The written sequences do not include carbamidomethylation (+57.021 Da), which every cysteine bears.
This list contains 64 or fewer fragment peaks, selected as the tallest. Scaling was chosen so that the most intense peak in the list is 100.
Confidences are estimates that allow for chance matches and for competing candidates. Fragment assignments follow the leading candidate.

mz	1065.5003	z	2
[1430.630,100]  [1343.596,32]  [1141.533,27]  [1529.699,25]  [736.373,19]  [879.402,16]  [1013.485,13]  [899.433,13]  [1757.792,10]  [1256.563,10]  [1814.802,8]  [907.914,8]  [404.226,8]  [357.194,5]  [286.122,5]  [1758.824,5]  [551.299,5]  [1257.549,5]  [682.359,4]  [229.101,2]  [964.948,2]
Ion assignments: 404.23: y4; 551.30: y5 +F; 736.37: y8 +GGA; 899.43: y9 +Y; 1013.49: y10 +N; 1141.53: y12 +GA; 1256.56: y13 +D; 1343.60: y14 +S; 1430.63: y15 +S; 1529.70: y16 +V; 1757.79: y18 +PM; 879.40: y18^2; 1814.80: y19 +G; 907.91: y19^2; 682.36: b7-H2O; 229.10: internal-PM; 286.12: internal-GPM
Match: TTLGPMVSSDGANYGGAFSAAR [0.99]
Modifications: none
Chemical formula: C90H140N26O32S
Calculated monoisotopic mass: 2128.9848 Da
Precursor mass error: +0.6 ppm
Bond coverage: 12 of 21
Source protein: Peptidase, M23/M37 family (PP_5057, Q88CX3)
Protein positions: 291-312

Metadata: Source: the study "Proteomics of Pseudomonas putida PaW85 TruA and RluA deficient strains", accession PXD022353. In terms of species, the sample is from Pseudomonas putida KT2440. Sample details: strain: PaW85 (KT2440 isogenic); material: whole cells; genotype: rluA deletion; medium: M9 glucose + casamino acids; time: mid-log phase. The protease here was trypsin. Recorded on LTQ Orbitrap XL.